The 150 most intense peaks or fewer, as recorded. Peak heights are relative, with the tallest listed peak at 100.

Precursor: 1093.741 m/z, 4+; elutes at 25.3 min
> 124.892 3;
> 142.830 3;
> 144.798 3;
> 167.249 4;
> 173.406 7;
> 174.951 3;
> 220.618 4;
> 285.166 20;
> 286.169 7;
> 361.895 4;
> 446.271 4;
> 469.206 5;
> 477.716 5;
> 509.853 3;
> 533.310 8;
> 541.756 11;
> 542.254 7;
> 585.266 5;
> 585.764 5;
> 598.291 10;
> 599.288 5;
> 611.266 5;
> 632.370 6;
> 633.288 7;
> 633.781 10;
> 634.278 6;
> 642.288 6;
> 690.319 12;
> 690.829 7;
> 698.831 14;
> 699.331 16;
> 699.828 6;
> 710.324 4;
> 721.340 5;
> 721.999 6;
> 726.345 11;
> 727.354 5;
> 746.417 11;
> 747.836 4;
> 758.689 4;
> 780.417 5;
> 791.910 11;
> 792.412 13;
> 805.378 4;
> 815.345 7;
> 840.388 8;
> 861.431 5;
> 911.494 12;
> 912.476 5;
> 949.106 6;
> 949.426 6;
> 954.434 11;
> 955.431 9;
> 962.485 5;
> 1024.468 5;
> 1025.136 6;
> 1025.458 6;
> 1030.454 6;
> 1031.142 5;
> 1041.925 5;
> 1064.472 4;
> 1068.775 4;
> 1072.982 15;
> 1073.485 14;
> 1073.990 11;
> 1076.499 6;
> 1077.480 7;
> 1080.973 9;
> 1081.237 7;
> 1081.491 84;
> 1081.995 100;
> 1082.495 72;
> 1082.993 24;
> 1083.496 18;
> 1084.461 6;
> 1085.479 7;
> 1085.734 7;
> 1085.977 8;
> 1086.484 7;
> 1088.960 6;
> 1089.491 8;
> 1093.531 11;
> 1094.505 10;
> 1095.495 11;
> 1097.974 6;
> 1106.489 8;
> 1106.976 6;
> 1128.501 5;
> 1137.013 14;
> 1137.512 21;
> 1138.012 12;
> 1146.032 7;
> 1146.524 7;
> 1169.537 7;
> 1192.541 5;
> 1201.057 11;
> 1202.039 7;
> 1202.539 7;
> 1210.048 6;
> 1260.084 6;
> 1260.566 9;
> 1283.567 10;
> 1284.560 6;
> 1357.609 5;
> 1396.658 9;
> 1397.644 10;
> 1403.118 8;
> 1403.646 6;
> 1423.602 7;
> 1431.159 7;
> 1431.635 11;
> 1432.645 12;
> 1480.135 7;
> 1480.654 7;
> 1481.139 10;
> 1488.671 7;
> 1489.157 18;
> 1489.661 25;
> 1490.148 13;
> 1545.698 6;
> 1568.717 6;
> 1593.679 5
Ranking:
1. RQPTDQNNQSNLNGGNNTQQ(+0.98)PGTNSHYNNTNTDNVSGLTR [doubtful]
2. RQPTDQNNQSNLNGGNNTQ(+0.98)QPGTNSHYNNTNTDNVSGLTR [doubtful]
3. RQPTDQNNQSNLNGGNN(+0.98)TQQPGTNSHYNNTNTDNVSGLTR [doubtful]
4. RQPTDQNNQSNLNGGN(+0.98)NTQQPGTNSHYNNTNTDNVSGLTR [doubtful]
Same sequence; the site is what is uncertain.
Fragment assignments (top candidate): 446.271 -> y4; 533.310 -> y5 +S; 632.370 -> y6 +V; 746.417 -> y7 +N; 861.431 -> y8 +D; 962.485 -> y9 +T; 1568.717 -> y14; 1081.491 -> y20++; 721.340 -> y20+++; 1146.032 -> y21++ +Q(+0.98); 1210.048 -> y22++ +Q; 1260.566 -> y23++ +T; 1403.118 -> y26++ +GNN; 1431.635 -> y27++ +G; 1488.671 -> y28++ +N; 1030.454 -> y29+++ +L; 285.166 -> b2 +RQ; 598.291 -> b5 +PTD; 726.345 -> b6 +Q; 840.388 -> b7 +N; 954.434 -> b8 +N; 477.716 -> b8++; 541.756 -> b9++ +Q; 1169.537 -> b10 +S; 585.266 -> b10++; 1283.567 -> b11 +N; 642.288 -> b11++; 1396.658 -> b12 +L; 698.831 -> b12++; 1024.468 -> y19-NH3++; 1072.982 -> y20-NH3++; 1137.013 -> y21-H2O++; 1201.057 -> y22-H2O++; 1480.135 -> y28-NH3++; 1593.679 -> y30-NH3++; 469.206 -> b8-NH3++; 1064.472 -> b9-H2O; 633.288 -> b11-H2O++; 633.781 -> b11-NH3++; 690.319 -> b12-NH3++; 1089.491 -> prec-NH3++++; 286.169 -> b2 13C; 542.254 -> b9++ 13C; 585.764 -> b10++ 13C; 634.278 -> b11-NH3++ 13C; 699.331 -> b12++ 13C; 699.828 -> b12++ 13C2; 727.354 -> b6 13C; 955.431 -> b8 13C; 1073.485 -> y20-NH3++ 13C; 1073.990 -> y20-NH3++ 13C2; 1081.995 -> y20++ 13C; 1082.495 -> y20++ 13C2; 1082.993 -> y20++ 13C3; 1137.512 -> y21-H2O++ 13C; 1138.012 -> y21-H2O++ 13C2; 1146.524 -> y21++ 13C; 1284.560 -> b11 13C

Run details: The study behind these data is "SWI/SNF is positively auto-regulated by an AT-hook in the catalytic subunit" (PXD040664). Biological source: Saccharomyces cerevisiae. The study examines how the AT-hook in the catalytic subunit Snf2 regulates yeast SWI/SNF chromatin remodeling activity. Here, purified yeast SWI/SNF bound to nucleosomes was chemically crosslinked and analysed by crosslinking mass spectrometry to map contacts of the AT-hook with the SnAC and ATPase domains and with histones. Sample conditions: material: purified SWI/SNF complex bound to nucleosomes; treatment: BS3 crosslinking; dose: 115 uM BS3; time: 2 h crosslinking. The peptides come from proteins digested with trypsin. How were the spectra acquired? On LTQ Orbitrap Elite, using HCD.